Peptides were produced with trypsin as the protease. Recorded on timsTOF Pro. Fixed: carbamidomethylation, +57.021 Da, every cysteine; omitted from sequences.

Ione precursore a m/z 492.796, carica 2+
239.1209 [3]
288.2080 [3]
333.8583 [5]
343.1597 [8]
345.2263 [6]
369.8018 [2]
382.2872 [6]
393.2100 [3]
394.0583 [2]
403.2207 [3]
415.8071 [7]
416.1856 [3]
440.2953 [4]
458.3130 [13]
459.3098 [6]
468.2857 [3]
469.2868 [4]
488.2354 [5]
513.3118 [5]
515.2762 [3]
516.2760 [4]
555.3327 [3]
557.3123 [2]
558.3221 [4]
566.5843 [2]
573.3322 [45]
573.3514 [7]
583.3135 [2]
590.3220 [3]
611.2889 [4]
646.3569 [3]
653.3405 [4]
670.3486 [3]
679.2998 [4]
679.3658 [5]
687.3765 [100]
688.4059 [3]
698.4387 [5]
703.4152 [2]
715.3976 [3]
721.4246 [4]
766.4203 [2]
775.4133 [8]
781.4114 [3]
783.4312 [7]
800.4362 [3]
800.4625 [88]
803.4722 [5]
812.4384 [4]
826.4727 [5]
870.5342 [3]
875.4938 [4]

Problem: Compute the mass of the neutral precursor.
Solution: Taking the proton mass 1.00728 off the m/z and then multiplying by 2 gives 983.577 Da.

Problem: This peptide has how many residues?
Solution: Residue count: 9.

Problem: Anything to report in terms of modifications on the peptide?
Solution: No, none.

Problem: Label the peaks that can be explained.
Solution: {"y2": 288.2080, "LND internal": 343.1597, "y3": 345.2263, "y4": 458.3130, "y5-H2O": 555.3327, "y5": 573.3322, "y6-NH3": 670.3486, "b7-H2O": 679.3658, "y6": 687.3765, "y7-NH3": 783.4312, "y7": 800.4625}

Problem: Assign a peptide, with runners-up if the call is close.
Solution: ALLNDLGLR
Confidence: firm

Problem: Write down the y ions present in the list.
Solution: y2, y3, y4, y5, y6 and y7.

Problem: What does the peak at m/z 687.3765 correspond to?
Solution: m/z: 687.3765 | Ion: y6 | Description: the last 6 residues (NDLGLR), charge 1+